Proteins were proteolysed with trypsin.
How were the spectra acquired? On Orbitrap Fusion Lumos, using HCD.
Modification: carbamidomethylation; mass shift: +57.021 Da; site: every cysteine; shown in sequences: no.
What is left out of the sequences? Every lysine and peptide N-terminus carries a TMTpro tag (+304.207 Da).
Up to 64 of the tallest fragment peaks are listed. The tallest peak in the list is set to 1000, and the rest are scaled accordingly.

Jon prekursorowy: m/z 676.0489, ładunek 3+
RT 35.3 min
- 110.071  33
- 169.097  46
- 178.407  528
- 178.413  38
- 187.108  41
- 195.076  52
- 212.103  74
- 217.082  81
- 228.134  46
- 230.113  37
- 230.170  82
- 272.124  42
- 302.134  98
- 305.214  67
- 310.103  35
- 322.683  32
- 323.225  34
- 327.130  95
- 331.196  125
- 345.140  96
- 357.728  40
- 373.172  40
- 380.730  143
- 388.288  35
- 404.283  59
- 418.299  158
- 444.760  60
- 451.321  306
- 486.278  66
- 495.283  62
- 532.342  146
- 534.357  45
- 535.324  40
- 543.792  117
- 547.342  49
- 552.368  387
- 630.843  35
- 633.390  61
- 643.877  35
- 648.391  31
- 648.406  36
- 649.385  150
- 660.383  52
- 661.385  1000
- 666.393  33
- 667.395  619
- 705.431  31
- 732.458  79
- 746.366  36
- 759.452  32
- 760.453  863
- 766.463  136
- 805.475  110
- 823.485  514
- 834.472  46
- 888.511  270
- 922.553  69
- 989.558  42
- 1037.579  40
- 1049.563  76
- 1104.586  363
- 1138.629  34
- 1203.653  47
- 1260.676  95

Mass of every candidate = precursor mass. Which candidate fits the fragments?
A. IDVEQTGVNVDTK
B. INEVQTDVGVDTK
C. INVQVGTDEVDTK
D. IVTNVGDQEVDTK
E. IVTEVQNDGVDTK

B (INEVQTDVGVDTK). A count of matched b and y ions gives 6 for A, 17 for B, 7 for C, 7 for D and 8 for E.

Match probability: 99%
What each peak is:
- y1, 451.321
- y2, 552.368
- y3, 667.395
- y4, 766.463
- y5, 823.485
- y6, 922.553
- y7, 1037.579
- y8, 1138.629
- b1, 418.299
- b2, 532.342
- b3, 661.385
- b4, 760.453
- b5, 888.511
- b6, 989.558
- b7, 1104.586
- b8, 1203.653
- b9, 1260.676
- y2-18, 534.357
- y3-18, 649.385
- y5-18, 805.475
- a3, 633.390
- a4, 732.458
- internal QT-18, 212.103
- internal TD, 217.082
- internal VQ, 228.134
- internal QT, 230.113
- internal DVG, 272.124
- internal QTD-18, 327.130
- internal QTD, 345.140
- internal TDVG, 373.172
- cleaved tag, 305.214